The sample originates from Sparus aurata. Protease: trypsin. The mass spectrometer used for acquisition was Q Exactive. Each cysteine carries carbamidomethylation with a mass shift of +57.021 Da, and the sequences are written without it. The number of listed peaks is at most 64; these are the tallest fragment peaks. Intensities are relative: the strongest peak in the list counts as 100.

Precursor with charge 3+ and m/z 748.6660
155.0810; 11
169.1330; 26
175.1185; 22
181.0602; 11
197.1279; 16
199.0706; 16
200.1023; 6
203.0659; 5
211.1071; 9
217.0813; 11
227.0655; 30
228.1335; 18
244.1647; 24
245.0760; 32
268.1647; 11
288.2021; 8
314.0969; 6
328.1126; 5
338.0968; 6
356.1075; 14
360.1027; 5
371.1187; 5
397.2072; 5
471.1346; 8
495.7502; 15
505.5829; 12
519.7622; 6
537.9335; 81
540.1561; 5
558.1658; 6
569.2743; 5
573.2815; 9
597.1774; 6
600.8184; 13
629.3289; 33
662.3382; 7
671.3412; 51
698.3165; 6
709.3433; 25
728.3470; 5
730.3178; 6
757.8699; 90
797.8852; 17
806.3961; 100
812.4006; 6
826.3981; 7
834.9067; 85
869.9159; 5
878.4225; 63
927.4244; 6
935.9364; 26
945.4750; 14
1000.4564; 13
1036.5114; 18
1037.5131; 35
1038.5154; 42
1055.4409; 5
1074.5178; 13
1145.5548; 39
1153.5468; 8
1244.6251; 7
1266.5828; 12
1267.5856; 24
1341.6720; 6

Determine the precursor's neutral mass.
The expression (m/z − 1.00728) × 3 evaluates to 2242.976 Da.

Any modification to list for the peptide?
The answer is no.

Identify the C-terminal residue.
Arginine (R).

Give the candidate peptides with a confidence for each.
1. EDEDSGPPCGPISTNERVER (prob. 0.99)

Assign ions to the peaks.
y14++ at 806.3961; y13++ at 757.8699; y15++ at 834.9067; y16++ at 878.4225; y5-NH3 at 671.3412; y11++ at 629.3289; b2 at 245.0760; b2-H2O at 227.0655; y17++ at 935.9364; y12++ at 709.3433; y1 at 175.1185; y14-NH3++ at 797.8852; y8++ at 495.7502; b3-H2O at 356.1075; y10++ at 600.8184; y18++ at 1000.4564; GP internal at 155.0810; a2 at 217.0813; GPI internal at 268.1647; b4-H2O at 471.1346; y15-NH3++ at 826.3981; b5-H2O at 558.1658; y17-NH3++ at 927.4244; DED internal at 360.1027; y16-NH3++ at 869.9159; DS internal at 203.0659